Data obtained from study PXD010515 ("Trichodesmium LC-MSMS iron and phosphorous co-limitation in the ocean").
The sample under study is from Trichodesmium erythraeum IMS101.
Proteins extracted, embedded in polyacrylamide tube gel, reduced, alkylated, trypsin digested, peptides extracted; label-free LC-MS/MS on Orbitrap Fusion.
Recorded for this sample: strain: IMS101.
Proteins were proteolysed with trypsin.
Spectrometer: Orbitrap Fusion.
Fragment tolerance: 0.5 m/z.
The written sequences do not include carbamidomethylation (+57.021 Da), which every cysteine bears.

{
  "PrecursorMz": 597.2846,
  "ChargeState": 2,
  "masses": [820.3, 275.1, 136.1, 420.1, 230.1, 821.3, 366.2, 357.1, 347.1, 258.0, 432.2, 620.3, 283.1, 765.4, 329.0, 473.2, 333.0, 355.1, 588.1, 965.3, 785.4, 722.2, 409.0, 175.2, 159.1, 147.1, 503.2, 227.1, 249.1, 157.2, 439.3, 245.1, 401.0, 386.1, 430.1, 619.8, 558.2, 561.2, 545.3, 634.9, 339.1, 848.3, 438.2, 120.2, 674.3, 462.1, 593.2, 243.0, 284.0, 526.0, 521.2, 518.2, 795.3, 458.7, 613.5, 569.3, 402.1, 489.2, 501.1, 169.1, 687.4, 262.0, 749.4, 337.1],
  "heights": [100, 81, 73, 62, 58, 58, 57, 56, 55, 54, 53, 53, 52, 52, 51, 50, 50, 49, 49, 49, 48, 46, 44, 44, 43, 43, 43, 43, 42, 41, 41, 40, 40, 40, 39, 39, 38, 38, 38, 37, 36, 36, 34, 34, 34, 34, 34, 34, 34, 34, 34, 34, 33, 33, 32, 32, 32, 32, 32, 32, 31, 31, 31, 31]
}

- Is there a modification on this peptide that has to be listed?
  No.

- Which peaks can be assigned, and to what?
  {"y1": 147.1, "immonium W": 159.1, "b2-NH3": 258.0, "b2": 275.1, "y2": 333.0, "b3-NH3": 357.1, "y3": 420.1, "precursor-H2O++": 588.1, "y5": 620.3, "y6": 749.4, "y7": 820.3, "y7 isotope": 821.3}

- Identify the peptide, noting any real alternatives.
  CNVAESLSWK (confidence 0.99)

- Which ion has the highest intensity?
  m/z 820.3 corresponds to y7, i.e. the last 7 residues (AESLSWK), charge 1+.